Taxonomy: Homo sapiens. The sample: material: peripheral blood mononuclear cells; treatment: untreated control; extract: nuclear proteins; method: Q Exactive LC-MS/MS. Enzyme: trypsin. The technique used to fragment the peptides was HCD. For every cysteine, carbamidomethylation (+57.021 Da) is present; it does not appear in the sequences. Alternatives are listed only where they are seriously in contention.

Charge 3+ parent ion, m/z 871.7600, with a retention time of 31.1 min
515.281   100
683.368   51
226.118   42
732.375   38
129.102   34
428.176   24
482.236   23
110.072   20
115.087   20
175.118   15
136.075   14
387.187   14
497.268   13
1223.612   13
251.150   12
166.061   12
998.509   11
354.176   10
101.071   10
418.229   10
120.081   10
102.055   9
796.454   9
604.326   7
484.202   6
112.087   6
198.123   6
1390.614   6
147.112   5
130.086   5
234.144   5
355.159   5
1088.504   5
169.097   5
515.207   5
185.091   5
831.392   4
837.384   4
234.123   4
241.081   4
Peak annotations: y1 at 147.112 | y2 at 234.144 | y4 at 418.229 | y5 at 515.281 | y7 at 683.368 | y8 at 796.454 | y10 at 998.509 | y12 at 1223.612 | b2 at 251.150 | b5 at 604.326 | b6 at 732.375 | y1-H2O at 129.102 | y1-NH3 at 130.086 | y5-H2O at 497.268 | internal PA at 169.097 | internal SP at 185.091 | internal PQ-CO at 198.123 | internal PQ at 226.118 | internal PQQ at 354.176 | internal PQE at 355.159 | internal PQSD at 428.176 | internal PQQQ at 482.236 | internal PQEE at 484.202 | imm(Q) at 101.071 | imm(E) at 102.055 | imm(H) at 110.072
Peptide call: IHPQQQPQEESSPQSDIPAPPSSK selected as M+1, probability 90%
Molecular formula: C111H174N32O41; Cleavages seen: 11 of 23; Protein: Neutrophil cytosol factor 2 (NCF2, P19878); Residues: 301-324; Protein's organism: Homo sapiens; Observed mass: 2612.258 Da (M+1 peak); Stretches of unproven order: I1-H2, P3-Q5, P7-S12, P13-Q14, S15-D16, P18-A19, P21-S22